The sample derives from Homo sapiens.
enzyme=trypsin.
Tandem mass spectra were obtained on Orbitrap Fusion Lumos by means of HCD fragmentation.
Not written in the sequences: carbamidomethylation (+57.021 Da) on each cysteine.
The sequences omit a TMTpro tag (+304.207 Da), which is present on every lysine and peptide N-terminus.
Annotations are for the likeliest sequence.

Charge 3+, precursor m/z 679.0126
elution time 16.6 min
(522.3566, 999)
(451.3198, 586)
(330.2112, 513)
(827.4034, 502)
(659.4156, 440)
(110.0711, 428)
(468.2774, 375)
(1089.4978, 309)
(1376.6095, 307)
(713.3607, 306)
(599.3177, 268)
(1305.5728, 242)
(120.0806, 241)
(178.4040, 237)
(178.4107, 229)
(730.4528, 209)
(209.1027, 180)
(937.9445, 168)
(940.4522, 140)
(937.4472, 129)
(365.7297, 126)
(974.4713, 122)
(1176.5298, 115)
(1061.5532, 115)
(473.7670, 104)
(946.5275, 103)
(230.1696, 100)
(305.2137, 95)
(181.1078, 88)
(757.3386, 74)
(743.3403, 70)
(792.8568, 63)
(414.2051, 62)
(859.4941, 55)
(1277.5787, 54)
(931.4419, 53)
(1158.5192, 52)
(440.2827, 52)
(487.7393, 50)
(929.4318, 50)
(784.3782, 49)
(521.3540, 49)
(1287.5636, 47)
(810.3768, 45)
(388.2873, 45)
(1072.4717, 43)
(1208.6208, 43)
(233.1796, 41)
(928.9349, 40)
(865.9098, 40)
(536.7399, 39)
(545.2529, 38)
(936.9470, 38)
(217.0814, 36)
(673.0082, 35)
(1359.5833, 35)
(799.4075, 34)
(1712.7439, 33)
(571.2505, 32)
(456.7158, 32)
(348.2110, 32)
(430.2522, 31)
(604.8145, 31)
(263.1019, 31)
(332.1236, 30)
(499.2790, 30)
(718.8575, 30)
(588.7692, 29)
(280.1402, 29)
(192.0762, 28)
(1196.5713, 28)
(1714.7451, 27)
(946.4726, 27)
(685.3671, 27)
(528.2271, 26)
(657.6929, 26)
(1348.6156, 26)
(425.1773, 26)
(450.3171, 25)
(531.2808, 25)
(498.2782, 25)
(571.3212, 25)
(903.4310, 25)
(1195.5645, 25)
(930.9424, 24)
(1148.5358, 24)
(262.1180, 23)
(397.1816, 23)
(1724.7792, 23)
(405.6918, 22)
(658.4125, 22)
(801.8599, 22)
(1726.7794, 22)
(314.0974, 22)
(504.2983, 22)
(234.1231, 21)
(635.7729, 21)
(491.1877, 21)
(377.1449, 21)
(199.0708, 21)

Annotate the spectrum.
522.3566 y2 | 451.3198 y1 | 330.2112 y3^2 | 827.4034 b4 | 659.4156 y3 | 110.0711 imm H | 468.2774 b1 | 1089.4978 b6 | 1376.6095 b9 | 713.3607 b3 | 599.3177 b2 | 1305.5728 b8 | 120.0806 imm F | 730.4528 y4 | 209.1027 internal-AH | 365.7297 y4^2 | 974.4713 b5 | 1176.5298 b7 | 1061.5532 y7 | 473.7670 y6^2 | 946.5275 y6 | 305.2137 whole tag | 181.1078 internal-AH-28 | 757.3386 b10^2 | 792.8568 b11^2 | 859.4941 y5 | 1277.5787 a8 | 1158.5192 b7-18 | 440.2827 a1 | 784.3782 y11^2 | 1287.5636 b8-18 | 810.3768 b4-17 | 1072.4717 b6-17 | 1208.6208 y8 | 217.0814 internal-SE | 673.0082 parent-18^3 | 1359.5833 b9-17 | 799.4075 a4 | 430.2522 y5^2 | 604.8145 y8^2 | 263.1019 internal-FD | 718.8575 y10^2 | 280.1402 internal-AHA | 946.4726 a5 | 685.3671 a3 | 1348.6156 a9 | 425.1773 internal-SEAH | 531.2808 y7^2 | 571.3212 a2 | 1148.5358 a7 | 262.1180 internal-NF | 234.1231 internal-NF-28 | 491.1877 internal-NNFD | 377.1449 internal-NFD | 199.0708 internal-SE-18

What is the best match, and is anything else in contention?
YMNNFDSEAHAK
Match confidence: 0.99

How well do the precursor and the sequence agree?
We calculate m/z 679.0115, so the error is +1.7 ppm.

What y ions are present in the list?
y1, y2, y3, y4, y5, y6, y7, y8, y10 and y11.

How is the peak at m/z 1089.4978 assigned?
That peak, m/z 1089.4978, is b6: the first 6 residues (YMNNFD), charge 1+.